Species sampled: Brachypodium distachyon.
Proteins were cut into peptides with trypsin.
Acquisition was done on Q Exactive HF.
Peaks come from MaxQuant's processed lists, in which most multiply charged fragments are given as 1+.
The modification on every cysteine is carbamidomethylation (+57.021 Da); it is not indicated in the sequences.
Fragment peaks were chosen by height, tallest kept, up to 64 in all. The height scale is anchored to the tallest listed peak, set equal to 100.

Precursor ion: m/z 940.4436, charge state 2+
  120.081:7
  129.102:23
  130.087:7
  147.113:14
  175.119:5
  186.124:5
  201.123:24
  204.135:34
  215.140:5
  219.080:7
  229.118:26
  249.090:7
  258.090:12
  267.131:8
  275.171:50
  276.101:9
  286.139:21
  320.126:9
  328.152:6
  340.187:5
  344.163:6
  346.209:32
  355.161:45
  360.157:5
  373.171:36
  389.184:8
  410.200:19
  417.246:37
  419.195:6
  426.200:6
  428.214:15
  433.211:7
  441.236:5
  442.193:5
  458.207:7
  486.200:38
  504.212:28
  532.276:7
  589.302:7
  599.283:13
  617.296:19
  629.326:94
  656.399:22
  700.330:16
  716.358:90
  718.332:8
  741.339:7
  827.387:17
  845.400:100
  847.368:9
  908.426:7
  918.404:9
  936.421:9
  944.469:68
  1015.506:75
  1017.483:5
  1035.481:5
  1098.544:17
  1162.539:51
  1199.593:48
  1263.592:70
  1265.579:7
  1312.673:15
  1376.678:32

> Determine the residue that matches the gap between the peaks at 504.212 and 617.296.
The residue matching the gap of 113.084 is leucine or isoleucine (L/I), residue mass 113.084.

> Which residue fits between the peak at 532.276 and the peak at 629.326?
They sit 97.050 apart, and that matches proline (P) (residue mass 97.053).

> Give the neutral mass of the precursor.
The neutral mass is 1878.873 Da, from (m/z − 1.00728) × 2.

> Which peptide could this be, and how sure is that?
DLGSMLTM(+15.99)AVESPDAAAGK, 99%

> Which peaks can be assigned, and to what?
{"845.400": "y9", "629.326": "y7", "716.358": "y8", "1015.506": "y11", "1263.592": "y13", "944.469": "y10", "1162.539": "y12", "275.171": "y3", "1199.593": "y13-CH4SO", "355.161": "b4-H2O", "486.200": "b5-H2O", "417.246": "y5", "373.171": "b4", "204.135": "y2", "346.209": "y4", "1376.678": "y14", "504.212": "b5", "229.118": "b2", "201.123": "a2", "129.102": "y1-H2O", "286.139": "b3", "617.296": "b6", "827.387": "y9-H2O", "1098.544": "y12-CH4SO", "700.330": "b7-H2O", "1312.673": "y14-CH4SO", "147.113": "y1", "599.283": "b6-H2O", "258.090": "int(GSM-H2O)", "847.368": "b8-H2O", "936.421": "b9", "918.404": "b9-H2O", "276.101": "int(GSM)", "320.126": "int(TM(+15.99)A)", "389.184": "int(LGSM)", "908.426": "a9", "433.211": "int(SMLT)", "532.276": "y6", "130.087": "y1-NH3", "219.080": "int(SM)", "589.302": "a6", "249.090": "int(TM(+15.99))", "419.195": "int(TM(+15.99)AV)", "426.200": "int(PDAAA)", "1035.481": "b10", "186.124": "y2-H2O", "215.140": "int(LT)", "1017.483": "b10-H2O"}

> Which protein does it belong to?
NAD-dependent epimerase/dehydratase domain-containing protein (LOC100829026, I1H2M6), residues 263 to 281.

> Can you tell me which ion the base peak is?
The peak at m/z 845.400 belongs to y9, i.e. the last 9 residues (ESPDAAAGK), charge 1+.

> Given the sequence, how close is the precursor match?
The mass error is +1.2 ppm, as the calculated m/z is 940.4424.

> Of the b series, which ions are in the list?
b2, b3, b4, b5, b6, b9 and b10.